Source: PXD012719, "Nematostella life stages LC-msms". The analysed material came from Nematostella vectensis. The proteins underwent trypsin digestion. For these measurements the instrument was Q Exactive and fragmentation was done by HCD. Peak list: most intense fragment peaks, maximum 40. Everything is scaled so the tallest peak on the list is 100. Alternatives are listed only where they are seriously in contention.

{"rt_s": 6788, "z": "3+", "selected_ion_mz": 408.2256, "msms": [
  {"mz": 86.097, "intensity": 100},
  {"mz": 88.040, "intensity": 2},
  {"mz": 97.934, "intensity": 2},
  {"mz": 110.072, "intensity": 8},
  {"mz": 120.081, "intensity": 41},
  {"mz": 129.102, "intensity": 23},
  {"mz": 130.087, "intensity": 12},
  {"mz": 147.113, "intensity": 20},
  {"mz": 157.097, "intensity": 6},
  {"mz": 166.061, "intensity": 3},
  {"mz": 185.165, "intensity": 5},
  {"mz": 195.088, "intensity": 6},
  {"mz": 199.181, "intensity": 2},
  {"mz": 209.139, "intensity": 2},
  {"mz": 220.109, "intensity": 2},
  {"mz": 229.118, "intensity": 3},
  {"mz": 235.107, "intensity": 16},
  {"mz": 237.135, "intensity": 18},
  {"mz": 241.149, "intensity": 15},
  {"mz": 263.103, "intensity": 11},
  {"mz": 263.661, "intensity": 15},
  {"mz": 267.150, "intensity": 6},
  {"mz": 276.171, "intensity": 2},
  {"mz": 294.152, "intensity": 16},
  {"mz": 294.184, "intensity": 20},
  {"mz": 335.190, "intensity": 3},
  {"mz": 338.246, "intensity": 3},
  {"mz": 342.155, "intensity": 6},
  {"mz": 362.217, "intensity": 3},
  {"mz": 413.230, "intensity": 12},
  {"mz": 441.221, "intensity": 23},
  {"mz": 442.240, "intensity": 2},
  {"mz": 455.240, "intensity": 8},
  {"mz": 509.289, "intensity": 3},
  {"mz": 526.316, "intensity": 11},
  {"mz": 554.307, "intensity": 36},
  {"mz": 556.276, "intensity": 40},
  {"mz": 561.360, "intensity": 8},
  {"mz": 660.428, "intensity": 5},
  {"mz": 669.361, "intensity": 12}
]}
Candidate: VHGFLLDFFK
Confidence: 99%
Modified residues: none; Formula: C62H87N13O13; Calculated mass: 1221.6546 Da; Precursor mass error: +0.3 ppm; Share of listed intensity explained: 85%; From protein: Nucleoporin Nup133/Nup155-like C-terminal domain-containing protein (NEMVEDRAFT_v1g242878, A7S4X1); Protein positions: 399-408; Taxon: Nematostella vectensis
Fragment annotation: 86.10 (immonium L/I); 88.04 (immonium D); 110.07 (immonium H); 120.08 (immonium F); 129.10 (y1-H2O+); 130.09 (y1-NH3+); 147.11 (y1+); 195.09 (int HG); 209.14 (a2+); 229.12 (int LD); 235.11 (int DF-CO); 237.14 (b2+); 263.10 (int DF); 276.17 (y2-H2O+); 294.15 (b3+); 294.18 (y2+); 335.19 (y5++); 342.16 (int HGF); 413.23 (a4+); 441.22 (b4+); 455.24 (int HGFL); 526.32 (a5+); 554.31 (b5+); 556.28 (y4+); 669.36 (y5+)